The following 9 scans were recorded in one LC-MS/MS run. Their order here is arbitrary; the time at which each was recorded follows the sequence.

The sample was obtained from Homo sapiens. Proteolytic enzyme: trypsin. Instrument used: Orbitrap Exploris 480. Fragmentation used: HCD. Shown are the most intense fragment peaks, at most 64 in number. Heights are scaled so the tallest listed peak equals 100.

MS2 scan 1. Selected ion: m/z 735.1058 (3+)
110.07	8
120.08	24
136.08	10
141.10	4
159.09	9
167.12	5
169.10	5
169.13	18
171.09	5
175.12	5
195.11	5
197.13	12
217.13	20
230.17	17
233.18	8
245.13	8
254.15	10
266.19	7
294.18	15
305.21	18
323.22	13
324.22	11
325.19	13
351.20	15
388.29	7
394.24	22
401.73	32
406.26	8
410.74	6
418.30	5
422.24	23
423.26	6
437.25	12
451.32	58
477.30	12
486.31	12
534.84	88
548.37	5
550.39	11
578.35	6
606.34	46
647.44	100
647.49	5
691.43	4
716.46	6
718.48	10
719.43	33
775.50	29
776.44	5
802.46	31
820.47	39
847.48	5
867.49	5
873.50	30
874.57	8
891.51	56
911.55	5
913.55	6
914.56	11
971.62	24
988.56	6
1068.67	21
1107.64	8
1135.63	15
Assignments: 451.32 [y1 +K[+304.2071]], 550.39 [y2 +V], 647.44 [y3 +P], 324.22 [y3 2+], 718.48 [y4 +A], 775.50 [y5 +G], 874.57 [y6 +V], 971.62 [y7 +P], 486.31 [y7 2+], 1068.67 [y8 +P], 534.84 [y8 2+], 406.26 [b1 +[+304.2071]-T], 477.30 [b2 +A], 606.34 [b3 +E], 719.43 [b4 +L], 820.47 [b5 +T], 891.51 [b6 +A], 988.56 [b7 +P], 1135.63 [b8 +F], 802.46 [b5-H2O], 873.50 [b6-H2O], 578.35 [a3], 691.43 [a4], 1107.64 [a8], 141.10 [internal-AP-CO], 167.12 [internal-PP-CO], 169.10 [internal-AP], 169.13 [internal-PV-CO], 195.11 [internal-PP], 197.13 [internal-PV], 217.13 [internal-PF-CO], 245.13 [internal-PF], 254.15 [internal-PVG], 294.18 [internal-PPV], 325.19 [internal-PVGA], 351.20 [internal-PPVG], 422.24 [internal-PPVGA], 120.08 [F immonium], 305.21 [tag ion]
Sequence: [+304.2071]-TAELTAPFPPVGAPVK[+304.2071] - almost certain, 99%
Recorded at 93.8 min

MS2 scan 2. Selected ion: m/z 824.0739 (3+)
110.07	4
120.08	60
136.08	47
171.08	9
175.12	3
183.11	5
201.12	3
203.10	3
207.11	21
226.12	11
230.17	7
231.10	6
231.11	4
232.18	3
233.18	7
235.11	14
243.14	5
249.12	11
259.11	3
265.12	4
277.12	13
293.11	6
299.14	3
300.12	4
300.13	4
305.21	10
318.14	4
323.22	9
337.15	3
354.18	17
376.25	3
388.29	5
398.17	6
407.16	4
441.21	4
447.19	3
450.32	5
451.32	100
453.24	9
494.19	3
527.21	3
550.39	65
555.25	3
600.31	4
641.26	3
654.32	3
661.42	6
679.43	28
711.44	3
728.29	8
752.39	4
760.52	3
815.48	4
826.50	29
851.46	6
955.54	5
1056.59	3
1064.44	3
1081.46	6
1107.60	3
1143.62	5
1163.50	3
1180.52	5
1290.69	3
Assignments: 451.32 [y1 +K[+304.2071]], 550.39 [y2 +V], 679.43 [y3 +E], 826.50 [y4 +F], 955.54 [y5 +E], 1056.59 [y6 +T], 1143.62 [y7 +S], 1290.69 [y8 +F], 235.11 [b2 +AY], 398.17 [b3 +Y], 527.21 [b4 +E], 641.26 [b5 +N], 728.29 [b6 +S], 1081.46 [b9 +PQQ], 1180.52 [b10 +V], 661.42 [y3-H2O], 1064.44 [b9-NH3], 1163.50 [b10-NH3], 207.11 [a2], 203.10 [internal-TE-CO], 226.12 [internal-PQ], 231.10 [internal-TE], 249.12 [internal-EF-CO], 259.11 [internal-EF-H2O], 265.12 [internal-YE-CO], 277.12 [internal-EF], 293.11 [internal-YE], 299.14 [internal-NSP], 354.18 [internal-PQQ], 407.16 [internal-YEN], 441.21 [internal-SPQQ], 453.24 [internal-PQQV], 494.19 [internal-YENS], 600.31 [internal-PQQVF], 120.08 [F immonium], 136.08 [Y immonium], 305.21 [tag ion]
Sequence: AYYENSPQQVFSTEFEVK[+304.2071] - almost certain, 99%
Recorded at 89.5 min

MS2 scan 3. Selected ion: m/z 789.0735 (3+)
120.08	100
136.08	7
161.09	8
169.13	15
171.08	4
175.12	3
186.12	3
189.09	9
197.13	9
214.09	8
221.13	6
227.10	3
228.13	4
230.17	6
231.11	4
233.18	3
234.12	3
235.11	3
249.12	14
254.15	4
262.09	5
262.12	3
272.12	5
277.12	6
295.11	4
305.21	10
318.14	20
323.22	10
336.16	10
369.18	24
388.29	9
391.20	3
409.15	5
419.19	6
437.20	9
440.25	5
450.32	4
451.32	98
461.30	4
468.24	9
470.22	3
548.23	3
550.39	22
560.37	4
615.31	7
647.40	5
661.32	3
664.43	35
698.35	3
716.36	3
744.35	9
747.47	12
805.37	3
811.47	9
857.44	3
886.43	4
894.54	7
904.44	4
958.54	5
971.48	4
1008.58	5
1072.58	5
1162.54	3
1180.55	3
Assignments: 451.32 [y1 +K[+304.2071]], 550.39 [y2 +V], 664.43 [y3 +N], 811.47 [y4 +M[+15.9949]], 958.54 [y5 +F], 1072.58 [y6 +N], 189.09 [b2 +TS], 336.16 [b3 +F], 437.20 [b4 +T], 805.37 [b8], 904.44 [b9 +V], 1180.55 [b11 +FE], 647.40 [y3-NH3], 747.47 [y4-CH4SO], 894.54 [y5-CH4SO], 1008.58 [y6-CH4SO], 171.08 [b2-H2O], 318.14 [b3-H2O], 419.19 [b4-H2O], 615.31 [b6-H2O], 886.43 [b9-H2O], 1162.54 [b11-H2O], 161.09 [a2], 169.13 [internal-PV-CO], 197.13 [internal-PV], 221.13 [internal-FT-CO], 228.13 [internal-LN], 231.11 [internal-FT-H2O], 234.12 [internal-NF-CO], 235.11 [internal-SF], 249.12 [internal-FT], 254.15 [internal-PVG], 262.09 [internal-M[+15.9949]N], 262.12 [internal-NF], 272.12 [internal-VGD], 277.12 [internal-FE], 295.11 [internal-FM[+15.9949]], 369.18 [internal-PVGD], 409.15 [internal-NFM[+15.9949]], 468.24 [internal-PVGDV], 120.08 [F immonium], 305.21 [tag ion]
Sequence: TSFTPVGDVFELNFM[+15.9949]NVK[+304.2071] - almost certain, 99%
Recorded at 102.6 min

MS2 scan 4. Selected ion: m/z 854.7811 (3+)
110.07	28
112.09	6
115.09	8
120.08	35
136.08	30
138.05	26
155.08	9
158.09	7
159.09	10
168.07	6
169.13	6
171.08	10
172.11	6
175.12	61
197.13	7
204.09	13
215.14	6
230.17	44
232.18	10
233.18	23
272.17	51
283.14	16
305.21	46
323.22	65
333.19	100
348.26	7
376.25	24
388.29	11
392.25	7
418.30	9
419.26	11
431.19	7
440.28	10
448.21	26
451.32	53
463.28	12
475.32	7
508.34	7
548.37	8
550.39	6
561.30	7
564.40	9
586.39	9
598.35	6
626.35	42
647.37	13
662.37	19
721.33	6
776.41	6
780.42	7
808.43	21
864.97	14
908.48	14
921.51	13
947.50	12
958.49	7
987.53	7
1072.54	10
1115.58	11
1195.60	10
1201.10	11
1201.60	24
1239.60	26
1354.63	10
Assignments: 175.12 [y1 +R], 333.19 [y3 +GT], 448.21 [y4 +D], 561.30 [y5 +L], 721.33 [y6 +C[+57.0215]], 947.50 [y8 +LL], 1239.60 [y10 +YE], 1354.63 [y11 +D], 958.49 [y13 2+ +EK[+304.2071]], 1072.54 [y15 2+ +LN[+0.9840]], 419.26 [b1 +[+304.2071]-N], 647.37 [b3 +LN[+0.9840]], 776.41 [b4 +E], 662.37 [b6 2+ +K[+304.2071]D], 808.43 [b8 2+ +YE], 864.97 [b9 2+ +L], 921.51 [b10 2+ +L], 1115.58 [b13 2+ +C[+57.0215]LD], 158.09 [y1-NH3], 431.19 [y4-NH3], 112.09 [R-NH3 immonium], 136.08 [Y immonium], 305.21 [tag ion]
Sequence: [+304.2071]-NLN[+0.9840]EK[+304.2071]DYELLC[+57.0215]LDGTR - almost certain, 98%
Recorded at 84.9 min

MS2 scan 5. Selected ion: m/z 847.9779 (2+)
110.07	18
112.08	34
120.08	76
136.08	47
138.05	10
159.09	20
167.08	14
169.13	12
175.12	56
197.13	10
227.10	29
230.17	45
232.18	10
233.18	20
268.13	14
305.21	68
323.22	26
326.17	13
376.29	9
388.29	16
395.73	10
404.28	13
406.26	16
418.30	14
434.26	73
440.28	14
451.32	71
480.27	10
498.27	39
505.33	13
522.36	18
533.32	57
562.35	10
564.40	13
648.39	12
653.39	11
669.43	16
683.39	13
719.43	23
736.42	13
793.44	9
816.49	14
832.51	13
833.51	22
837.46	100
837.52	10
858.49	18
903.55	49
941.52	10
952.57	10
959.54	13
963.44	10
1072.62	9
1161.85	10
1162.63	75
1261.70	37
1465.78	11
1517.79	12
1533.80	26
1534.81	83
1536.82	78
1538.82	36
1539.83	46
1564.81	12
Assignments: 175.12 [y1 +R], 736.42 [y6], 837.46 [y7 +T], 1162.63 [y10 +PLN[+0.9840]], 1261.70 [y11 +V], 434.26 [b1 +[+304.2071]-E], 533.32 [b2 +V], 858.49 [b5 +PLN[+0.9840]], 959.54 [b6 +T], 1072.62 [b7 +I], 941.52 [b6-H2O], 406.26 [a1], 505.33 [a2], 326.17 [internal-PLN[+0.9840]], 653.39 [internal-PLN[+0.9840]TII], 120.08 [F immonium], 305.21 [tag ion]
Sequence: [+304.2071]-EVPLN[+0.9840]TIIFMGR - almost certain, 98%
Recorded at 102.6 min

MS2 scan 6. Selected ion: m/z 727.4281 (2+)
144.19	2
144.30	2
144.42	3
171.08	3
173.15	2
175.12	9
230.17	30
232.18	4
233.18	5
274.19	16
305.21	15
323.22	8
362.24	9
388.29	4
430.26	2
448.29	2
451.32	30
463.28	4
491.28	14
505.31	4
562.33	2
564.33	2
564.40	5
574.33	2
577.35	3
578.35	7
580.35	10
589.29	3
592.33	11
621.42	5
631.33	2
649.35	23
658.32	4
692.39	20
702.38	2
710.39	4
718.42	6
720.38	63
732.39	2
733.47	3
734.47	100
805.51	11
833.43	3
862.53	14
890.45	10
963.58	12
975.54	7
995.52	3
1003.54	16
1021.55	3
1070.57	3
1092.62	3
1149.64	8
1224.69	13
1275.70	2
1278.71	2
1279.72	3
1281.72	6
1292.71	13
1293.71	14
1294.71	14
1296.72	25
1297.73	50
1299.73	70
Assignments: 451.32 [y1 +K[+304.2071]], 564.40 [y2 +L], 621.42 [y3 +G], 734.47 [y4 +P[+15.9949]], 805.51 [y5 +A], 862.53 [y6 +G], 963.58 [y7 +T], 1092.62 [y8 +E], 362.24 [b1 +[+304.2071]-G], 491.28 [b2 +E], 592.33 [b3 +T], 649.35 [b4 +G], 720.38 [b5 +A], 833.43 [b6 +P[+15.9949]], 890.45 [b7 +G], 1003.54 [b8 +L], 631.33 [b4-H2O], 702.38 [b5-H2O], 463.28 [a2], 564.33 [a3], 692.39 [a5], 975.54 [a8], 718.42 [p-H2O 2+], 171.08 [internal-P[+15.9949]G], 305.21 [tag ion]
Sequence: [+304.2071]-GETGAP[+15.9949]GLK[+304.2071] - highly likely, 90%
Recorded at 44.6 min

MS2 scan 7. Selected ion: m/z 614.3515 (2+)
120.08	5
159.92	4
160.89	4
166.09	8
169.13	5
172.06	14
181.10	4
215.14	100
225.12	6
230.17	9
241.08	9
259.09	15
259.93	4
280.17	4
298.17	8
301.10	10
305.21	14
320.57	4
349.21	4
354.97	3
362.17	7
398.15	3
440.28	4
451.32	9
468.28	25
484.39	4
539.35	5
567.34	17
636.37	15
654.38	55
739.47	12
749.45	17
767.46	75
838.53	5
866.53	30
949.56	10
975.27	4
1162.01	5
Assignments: 215.14 [y2 +PV], 362.17 [y3 +M[+15.9949]], 468.28 [b1 +[+304.2071]-Y], 567.34 [b2 +V], 654.38 [b3 +S], 767.46 [b4 +L], 866.53 [b5 +V], 298.17 [y3-CH4SO], 636.37 [b3-H2O], 749.45 [b4-H2O], 949.56 [b6-CH4SO], 440.28 [a1], 539.35 [a2], 739.47 [a4], 838.53 [a5], 305.21 [tag ion]
Sequence: [+304.2071]-YVSLVM[+15.9949]PV - almost certain, 99%
Recorded at 96.0 min

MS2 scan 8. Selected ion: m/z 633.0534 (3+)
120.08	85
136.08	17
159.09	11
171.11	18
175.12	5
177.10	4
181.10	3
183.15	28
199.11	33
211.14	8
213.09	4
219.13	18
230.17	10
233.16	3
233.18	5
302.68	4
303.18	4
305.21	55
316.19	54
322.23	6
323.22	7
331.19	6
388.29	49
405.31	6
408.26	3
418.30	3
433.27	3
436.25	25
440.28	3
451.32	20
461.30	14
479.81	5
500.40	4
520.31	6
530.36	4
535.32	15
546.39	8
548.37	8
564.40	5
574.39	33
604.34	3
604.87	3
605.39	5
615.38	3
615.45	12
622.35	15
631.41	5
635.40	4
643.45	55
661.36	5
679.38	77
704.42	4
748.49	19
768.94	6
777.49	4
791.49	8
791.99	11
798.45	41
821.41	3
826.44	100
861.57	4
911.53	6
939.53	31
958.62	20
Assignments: 219.13 [y2 +TV], 316.19 [y3 +P], 748.49 [y4 +K[+304.2071]], 861.57 [y5 +L], 958.62 [y6 +P], 479.81 [y6 2+], 436.25 [b1 +[+304.2071]-M], 535.32 [b2 +V], 622.35 [b3 +S], 679.38 [b4 +G], 826.44 [b5 +F], 939.53 [b6 +I], 791.49 [b9 2+ +PLK[+304.2071]], 604.34 [b3-H2O], 661.36 [b4-H2O], 408.26 [a1], 798.45 [a5], 911.53 [a6], 171.11 [internal-PT-CO], 181.10 [internal-PT-H2O], 183.15 [internal-IP-CO], 199.11 [internal-PT], 211.14 [internal-IP], 530.36 [internal-K[+304.2071]P], 546.39 [internal-LK[+304.2071]], 631.41 [internal-K[+304.2071]PT], 643.45 [internal-PLK[+304.2071]], 120.08 [F immonium], 305.21 [tag ion], 791.99 [b9 2+ M+1]
Sequence: [+304.2071]-MVSGFIPLK[+304.2071]PTV - almost certain, 99%
Recorded at 100.0 min

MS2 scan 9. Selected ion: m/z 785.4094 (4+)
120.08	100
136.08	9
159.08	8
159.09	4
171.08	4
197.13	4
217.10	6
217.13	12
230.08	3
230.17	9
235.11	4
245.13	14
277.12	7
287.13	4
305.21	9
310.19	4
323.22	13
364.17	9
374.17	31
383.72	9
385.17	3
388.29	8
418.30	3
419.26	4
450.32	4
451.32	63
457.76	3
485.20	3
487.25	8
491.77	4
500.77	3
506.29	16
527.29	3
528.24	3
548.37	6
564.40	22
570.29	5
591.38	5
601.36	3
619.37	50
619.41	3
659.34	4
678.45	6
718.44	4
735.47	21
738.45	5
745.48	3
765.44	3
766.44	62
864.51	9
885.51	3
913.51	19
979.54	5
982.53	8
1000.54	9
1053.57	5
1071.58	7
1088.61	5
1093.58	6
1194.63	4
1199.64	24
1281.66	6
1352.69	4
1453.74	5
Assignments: 451.32 [y1 +K[+304.2071]], 564.40 [y2 +L], 678.45 [y3 +N], 735.47 [y4 +G], 864.51 [y5 +E], 979.54 [y6 +N[+0.9840]], 1093.58 [y7 +N], 1194.63 [y8 +T], 1281.66 [y9 +S], 1352.69 [y10 +A], 1453.74 [y11 +T], 419.26 [b1 +[+304.2071]-N], 506.29 [b2 +S], 619.37 [b3 +L], 766.44 [b4 +F], 913.51 [b5 +F], 1000.54 [b6 +S], 1071.58 [b7 +A], 1199.64 [b8 +Q], 718.44 [y4-NH3], 601.36 [b3-H2O], 982.53 [b6-H2O], 1053.57 [b7-H2O], 591.38 [a3], 738.45 [a4], 885.51 [a5], 159.08 [internal-SA], 217.10 [internal-FS-H2O], 217.13 [internal-PF-CO], 230.08 [internal-NN[+0.9840]], 235.11 [internal-FS], 245.13 [internal-PF], 277.12 [internal-FE], 287.13 [internal-SAQ], 374.17 [internal-PFE], 487.25 [internal-PFEI], 659.34 [internal-PFEITA], 120.08 [F immonium], 305.21 [tag ion]
Sequence: [+304.2071]-NSLFFSAQPFEITASTNN[+0.9840]EGNLK[+304.2071] - highly likely, 90%; alternatively [+304.2071]-NSLFFSAQPFEITASTN[+0.9840]NEGNLK[+304.2071] - less likely, 10%
Recorded at 103.1 min